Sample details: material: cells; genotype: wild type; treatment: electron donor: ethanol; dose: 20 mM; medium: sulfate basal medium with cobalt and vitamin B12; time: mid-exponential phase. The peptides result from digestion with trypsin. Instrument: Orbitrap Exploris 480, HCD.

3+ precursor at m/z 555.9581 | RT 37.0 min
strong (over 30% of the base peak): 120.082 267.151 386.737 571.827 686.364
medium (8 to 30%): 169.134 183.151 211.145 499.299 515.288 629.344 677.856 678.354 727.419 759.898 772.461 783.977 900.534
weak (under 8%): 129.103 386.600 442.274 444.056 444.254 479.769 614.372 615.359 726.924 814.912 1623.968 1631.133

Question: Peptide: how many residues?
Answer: 14 residues.

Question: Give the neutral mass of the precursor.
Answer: By the relation M = (m/z − 1.00728) × 3, M is 1664.852 Da.

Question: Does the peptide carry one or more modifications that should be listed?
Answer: No reportable modification.

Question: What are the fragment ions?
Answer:
  120.082 F immonium
  267.151 a2
  386.737 y6^2+
  444.254 y7^2+
  479.769 y8^2+
  515.288 y9^2+
  571.827 y10^2+
  629.344 y11^2+
  677.856 y12-NH3^2+
  678.354 y12-NH3^2+ isotope
  686.364 y12^2+
  759.898 y13^2+
  772.461 y6

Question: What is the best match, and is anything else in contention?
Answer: FFNDIAADWAALRR - confident

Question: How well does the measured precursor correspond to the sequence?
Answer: By calculation the m/z is 555.9547, which means an error of +6.1 ppm.